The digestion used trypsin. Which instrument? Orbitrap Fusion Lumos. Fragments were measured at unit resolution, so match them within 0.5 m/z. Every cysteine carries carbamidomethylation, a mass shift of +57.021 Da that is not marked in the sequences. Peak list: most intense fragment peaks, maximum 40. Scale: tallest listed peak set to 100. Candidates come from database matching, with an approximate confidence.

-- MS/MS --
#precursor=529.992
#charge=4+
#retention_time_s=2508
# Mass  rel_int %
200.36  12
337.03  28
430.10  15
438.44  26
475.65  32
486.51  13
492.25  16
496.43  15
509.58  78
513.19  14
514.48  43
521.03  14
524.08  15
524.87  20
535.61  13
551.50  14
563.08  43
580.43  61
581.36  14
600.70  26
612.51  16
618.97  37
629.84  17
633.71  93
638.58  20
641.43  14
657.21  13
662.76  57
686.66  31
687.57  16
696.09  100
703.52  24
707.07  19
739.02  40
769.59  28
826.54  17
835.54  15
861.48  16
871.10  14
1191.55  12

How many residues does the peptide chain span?
18 residues in total.

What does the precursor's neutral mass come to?
2115.939 Da, the result of (m/z minus 1.00728) times 4.

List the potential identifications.
AKLAEQAERYDDM[Oxidation]AACMK
Certainty: 98%

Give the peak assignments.
200.36 b2+ | 438.44 y3+ | 496.43 b5-NH3+ | 509.58 y4+ | 580.43 y5+ | 581.36 y5+ M+1 | 638.58 b11++ | 641.43 b6+ | 696.09 b12++ | 703.52 y11++ | 739.02 y12++ | 769.59 b13++

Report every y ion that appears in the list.
y3, y4, y5, y11 and y12.

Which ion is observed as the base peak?
At m/z 696.09: b12++, corresponding to the first 12 residues (AKLAEQAERYDD), charge 2+.